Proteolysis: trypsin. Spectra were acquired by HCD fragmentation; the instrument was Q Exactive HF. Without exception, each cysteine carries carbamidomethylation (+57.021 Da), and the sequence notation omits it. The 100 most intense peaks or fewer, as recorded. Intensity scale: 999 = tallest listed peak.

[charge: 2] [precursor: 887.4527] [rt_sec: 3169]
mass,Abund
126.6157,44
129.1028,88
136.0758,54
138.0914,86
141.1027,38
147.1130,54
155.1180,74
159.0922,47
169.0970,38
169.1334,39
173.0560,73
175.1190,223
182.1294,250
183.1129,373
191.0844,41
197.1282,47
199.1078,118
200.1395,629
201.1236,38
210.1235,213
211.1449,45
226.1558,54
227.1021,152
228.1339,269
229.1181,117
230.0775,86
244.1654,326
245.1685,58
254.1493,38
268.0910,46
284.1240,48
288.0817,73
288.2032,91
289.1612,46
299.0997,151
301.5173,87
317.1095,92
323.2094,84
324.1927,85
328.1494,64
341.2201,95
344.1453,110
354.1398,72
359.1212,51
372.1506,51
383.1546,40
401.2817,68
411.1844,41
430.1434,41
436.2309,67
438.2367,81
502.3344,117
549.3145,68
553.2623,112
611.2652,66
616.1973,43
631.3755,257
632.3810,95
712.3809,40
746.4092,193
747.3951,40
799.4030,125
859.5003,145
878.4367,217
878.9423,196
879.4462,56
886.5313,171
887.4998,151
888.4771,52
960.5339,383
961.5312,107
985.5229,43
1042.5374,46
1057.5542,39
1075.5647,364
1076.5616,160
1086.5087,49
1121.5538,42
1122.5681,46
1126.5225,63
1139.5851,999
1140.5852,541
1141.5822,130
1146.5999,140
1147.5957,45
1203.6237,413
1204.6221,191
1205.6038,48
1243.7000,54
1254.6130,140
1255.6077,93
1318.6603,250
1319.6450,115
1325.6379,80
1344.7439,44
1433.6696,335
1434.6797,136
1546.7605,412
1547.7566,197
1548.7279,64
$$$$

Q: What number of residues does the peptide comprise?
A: It contains 16 residues.

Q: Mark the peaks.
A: y1 +R at 175.12, y2 +L at 288.20, y3 +I at 401.28, y4 +T at 502.33, y5 +E at 631.38, y6 +D at 746.41, y7 +L at 859.50, y8 +T at 960.53, y9 +D at 1075.56, y10 +A at 1146.60, y11 +G at 1203.62, y12 +D at 1318.66, y13 +D at 1433.67, y14 +L at 1546.76, b2 +QV at 228.13, b3 +L at 341.22, y9-H2O at 1057.55, b2-H2O at 210.12, b3-H2O at 323.21, b3-NH3 at 324.19, b4-H2O at 438.24, b5-H2O at 553.26, b6-NH3 at 611.27, a2 at 200.14, p-H2O 2+ at 878.44, int. DG at 173.06, int. LD-CO at 201.12, int. LD at 229.12, int. DDG at 288.08, int. LDD at 344.15, int. DDGA at 359.12, y5 M+1 at 632.38, p-H2O 2+ M+1 at 878.94, p-H2O 2+ M+2 at 879.45, y8 M+1 at 961.53, y9 M+1 at 1076.56, y10 M+1 at 1147.60, y11 M+1 at 1204.62, y13 M+1 at 1434.68, y14 M+1 at 1547.76

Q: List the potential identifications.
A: QVLDDGADTLDETILR - 99%

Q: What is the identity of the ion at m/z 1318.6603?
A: At m/z 1318.6603: y12, corresponding to the last 12 residues (DGADTLDETILR), charge 1+.

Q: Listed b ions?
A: b2 and b3.

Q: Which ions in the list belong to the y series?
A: y1, y2, y3, y4, y5, y6, y7, y8, y9, y10, y11, y12, y13 and y14.